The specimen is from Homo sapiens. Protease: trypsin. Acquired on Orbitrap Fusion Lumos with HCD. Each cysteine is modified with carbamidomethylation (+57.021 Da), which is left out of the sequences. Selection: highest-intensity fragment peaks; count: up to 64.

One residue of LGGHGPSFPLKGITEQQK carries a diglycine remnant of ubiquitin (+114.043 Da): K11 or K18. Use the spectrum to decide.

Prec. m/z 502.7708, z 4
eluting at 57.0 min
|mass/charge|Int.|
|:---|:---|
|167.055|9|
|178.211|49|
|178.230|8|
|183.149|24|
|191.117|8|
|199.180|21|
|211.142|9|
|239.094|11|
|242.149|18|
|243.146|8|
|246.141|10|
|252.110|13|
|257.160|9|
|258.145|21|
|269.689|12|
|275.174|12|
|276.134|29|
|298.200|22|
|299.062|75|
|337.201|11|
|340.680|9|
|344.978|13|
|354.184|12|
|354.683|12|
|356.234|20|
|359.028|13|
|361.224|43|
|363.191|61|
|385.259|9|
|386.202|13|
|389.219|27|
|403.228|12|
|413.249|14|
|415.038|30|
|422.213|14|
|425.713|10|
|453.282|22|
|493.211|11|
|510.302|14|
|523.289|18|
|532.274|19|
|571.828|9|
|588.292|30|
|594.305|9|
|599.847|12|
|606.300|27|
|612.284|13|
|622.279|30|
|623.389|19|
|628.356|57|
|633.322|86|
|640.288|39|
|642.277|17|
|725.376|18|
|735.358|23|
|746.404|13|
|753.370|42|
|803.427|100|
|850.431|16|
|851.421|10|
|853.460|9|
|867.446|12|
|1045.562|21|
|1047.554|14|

K11, not K18, is consistent with y4 at 532.274, y5 at 633.322 and y7 at 803.427. Site assignment: K11 (LGGHGPSFPLK[+114.0429]GITEQQK).

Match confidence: 0.99
Labelled peaks: 252.110: internal GGH, 257.160: y2-H2O, 258.145: y2-NH3, 275.174: y2, 386.202: y3-NH3, 403.228: y3, 413.249: internal LK[+114.0429]G, 422.213: b5, 425.713: b9++, 453.282: internal PLK[+114.0429], 510.302: internal PLK[+114.0429]G, 523.289: y8++, 532.274: y4, 588.292: b7-H2O, 594.305: y15+++, 606.300: b7, 623.389: internal PLK[+114.0429]GI, 628.356: y10++, 633.322: y5, 725.376: a8, 735.358: b8-H2O, 746.404: y6, 753.370: b8, 803.427: y7, 850.431: b9, 867.446: b16++, 1045.562: y8